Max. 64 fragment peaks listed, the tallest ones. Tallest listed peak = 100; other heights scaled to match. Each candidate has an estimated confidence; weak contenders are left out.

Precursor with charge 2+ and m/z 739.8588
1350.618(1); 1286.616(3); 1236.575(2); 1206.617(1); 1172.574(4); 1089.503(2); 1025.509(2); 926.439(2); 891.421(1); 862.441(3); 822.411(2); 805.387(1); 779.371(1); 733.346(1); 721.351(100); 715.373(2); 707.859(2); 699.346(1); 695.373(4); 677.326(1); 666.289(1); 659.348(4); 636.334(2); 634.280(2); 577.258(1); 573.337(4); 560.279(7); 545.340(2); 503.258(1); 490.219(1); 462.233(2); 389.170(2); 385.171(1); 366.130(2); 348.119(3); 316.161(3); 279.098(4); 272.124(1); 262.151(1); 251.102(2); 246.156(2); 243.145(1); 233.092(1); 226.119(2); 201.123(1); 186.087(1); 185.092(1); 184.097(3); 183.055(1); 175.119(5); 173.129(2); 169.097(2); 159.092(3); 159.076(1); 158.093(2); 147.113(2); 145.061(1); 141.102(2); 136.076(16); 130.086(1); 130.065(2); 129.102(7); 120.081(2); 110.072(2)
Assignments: 136.076 [immonium Y], 175.119 [y(1)], 1172.574 [y(9)-CH4SO], 1286.616 [y(10)-CH4SO], 862.441 [y(7)-CH4SO], 1025.509 [y(8)-CH4SO], 158.093 [y(1)-NH3], 926.439 [y(7)], 226.119 [b(2)-NH3], 1089.503 [b(8)], 707.859 [precursor-CH4SO^2+], 1236.575 [y(9)], 715.373 [y(6)-CH4SO], 120.081 [immonium F], 1350.618 [y(10)], 666.289 [y(5)], 779.371 [y(6)], 243.145 [b(2)]
Interpretation: KNFYFLEM[+15.9949]NTR
Est. probability: 90%
Next best: -
Elemental formula: C67H99N17O19S | Mass error: +0.4 ppm | Intensity explained: 21% | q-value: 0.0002 | Protein: Propionyl-CoA carboxylase alpha chain, mitochondrial (PCCA, P05165) | Residues: 343-353 | Protein's organism: Homo sapiens

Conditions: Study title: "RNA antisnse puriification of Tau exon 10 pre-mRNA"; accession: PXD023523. Source species: Homo sapiens. Conditions of this sample: strain: SH-SY5Y; material: cells; genotype: stably expressing Tau minigene; treatment: GAPDH mRNA probe pull-down (control); extract: RNA antisense purification after UV crosslinking. Protein cleavage by trypsin. The measurements used Q Exactive HF as the mass spectrometer and HCD for fragmentation.